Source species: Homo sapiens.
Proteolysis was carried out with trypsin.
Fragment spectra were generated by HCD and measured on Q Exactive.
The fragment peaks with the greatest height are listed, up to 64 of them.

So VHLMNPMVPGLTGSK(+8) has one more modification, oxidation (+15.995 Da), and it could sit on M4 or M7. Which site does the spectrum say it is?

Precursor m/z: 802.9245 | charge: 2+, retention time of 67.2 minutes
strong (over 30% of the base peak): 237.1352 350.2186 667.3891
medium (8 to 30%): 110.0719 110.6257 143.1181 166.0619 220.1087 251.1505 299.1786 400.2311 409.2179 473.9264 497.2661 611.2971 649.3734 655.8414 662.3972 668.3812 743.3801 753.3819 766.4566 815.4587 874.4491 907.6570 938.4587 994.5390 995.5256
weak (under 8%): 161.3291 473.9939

Localization to M4 is in line with b5 at 611.2971 and y10 at 994.5390; localization to M7 is not. site: M4 | peptide: VHLM(ox)NPMVPGLTGSK(+8).

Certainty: very strong, 99%
Fragment assignments: Imm-H at 110.07; b2 at 237.14; int. HL at 251.15; y3 at 299.18; b3 at 350.22; y4 at 400.23; b5 at 611.30; y7-H2O at 649.37; y7 at 667.39; y14++ at 753.38; y8 at 766.46; b8 at 938.46; y10 at 994.54